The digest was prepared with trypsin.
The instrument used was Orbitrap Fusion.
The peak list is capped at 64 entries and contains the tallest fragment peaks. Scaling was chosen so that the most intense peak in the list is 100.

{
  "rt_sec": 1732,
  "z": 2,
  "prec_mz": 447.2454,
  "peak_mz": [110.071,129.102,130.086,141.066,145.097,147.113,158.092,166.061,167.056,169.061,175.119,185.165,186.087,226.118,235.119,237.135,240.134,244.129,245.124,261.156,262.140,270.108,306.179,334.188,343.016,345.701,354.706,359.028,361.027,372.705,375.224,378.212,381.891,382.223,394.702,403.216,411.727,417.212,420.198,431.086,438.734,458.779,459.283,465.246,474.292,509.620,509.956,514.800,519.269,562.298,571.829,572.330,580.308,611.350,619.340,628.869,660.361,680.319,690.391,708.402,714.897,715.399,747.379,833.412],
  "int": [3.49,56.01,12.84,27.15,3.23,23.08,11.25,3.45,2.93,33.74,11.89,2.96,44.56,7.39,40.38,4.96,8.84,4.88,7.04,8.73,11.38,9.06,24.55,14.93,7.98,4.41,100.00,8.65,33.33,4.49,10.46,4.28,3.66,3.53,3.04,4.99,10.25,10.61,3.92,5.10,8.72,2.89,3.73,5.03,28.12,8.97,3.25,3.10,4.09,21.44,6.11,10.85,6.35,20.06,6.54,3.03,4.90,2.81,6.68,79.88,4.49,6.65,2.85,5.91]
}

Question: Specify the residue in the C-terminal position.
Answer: Lysine, written K.

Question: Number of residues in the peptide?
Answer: 8 amino acid residues.

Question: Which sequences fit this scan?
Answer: ANPHVLDK
Probability correct: 99%

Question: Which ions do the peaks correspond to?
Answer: 110.071 H immonium, 129.102 y(1)-H2O+, 130.086 y(1)-NH3+, 147.113 y(1)+, 158.092 a(2)+, 169.061 b(2)-NH3+, 186.087 b(2)+, 235.119 int(PH), 237.135 int(HV), 244.129 y(2)-H2O+, 262.140 y(2)+, 306.179 y(5)++, 334.188 int(PHV), 345.701 y(6)-H2O++, 354.706 y(6)++, 375.224 y(3)+, 403.216 y(7)-NH3++, 411.727 y(7)++, 420.198 b(4)+, 438.734 prec-NH3++, 465.246 int(HVLD), 474.292 y(4)+, 519.269 b(5)+, 562.298 int(PHVLD), 611.350 y(5)+, 690.391 y(6)-H2O+, 708.402 y(6)+, 747.379 b(7)+

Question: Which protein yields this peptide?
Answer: Ribosome-recycling factor (frr, A0A3E2VGI4, Enterocloster citroniae), residues 30 to 37 (not unique: other genes encoding it, 2).